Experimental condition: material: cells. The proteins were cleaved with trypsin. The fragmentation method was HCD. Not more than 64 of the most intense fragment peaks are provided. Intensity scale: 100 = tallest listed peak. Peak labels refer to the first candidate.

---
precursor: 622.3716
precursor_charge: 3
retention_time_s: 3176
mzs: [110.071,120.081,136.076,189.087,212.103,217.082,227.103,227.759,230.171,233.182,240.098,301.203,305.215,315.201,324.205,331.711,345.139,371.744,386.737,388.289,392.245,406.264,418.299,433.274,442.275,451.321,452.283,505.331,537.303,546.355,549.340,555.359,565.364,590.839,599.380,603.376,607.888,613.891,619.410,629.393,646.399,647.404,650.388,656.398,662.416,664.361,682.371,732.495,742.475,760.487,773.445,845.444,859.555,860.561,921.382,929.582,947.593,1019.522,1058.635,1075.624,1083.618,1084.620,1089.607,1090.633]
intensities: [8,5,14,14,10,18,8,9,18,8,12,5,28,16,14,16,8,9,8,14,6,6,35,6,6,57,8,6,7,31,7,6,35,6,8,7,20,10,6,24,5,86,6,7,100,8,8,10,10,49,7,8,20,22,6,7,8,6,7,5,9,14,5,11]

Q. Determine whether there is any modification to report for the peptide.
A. Yes. What should be reported: a TMTpro tag on the N-terminus and a TMTpro tag on K11.

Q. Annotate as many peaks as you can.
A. int(SE-CO) 189.09, int(PN) 212.10, int(SE) 217.08, tag ion 305.22, y3^2+ 331.71, int(SEQ) 345.14, b1 418.30, y1 451.32, b2 546.36, y2 565.36, a3 619.41, b3-H2O 629.39, b3 647.40, y3 662.42, a4 732.50, b4-H2O 742.48, b4 760.49, y4-NH3 773.45, b5 859.56, b5 13C 860.56, b7 1075.62

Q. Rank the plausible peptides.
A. [+304.2071]-LQTLVSEQPNK[+304.2071]
Estimated confidence: secure

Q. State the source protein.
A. Kinectin (KTN1, Q86UP2), residues 717 to 727.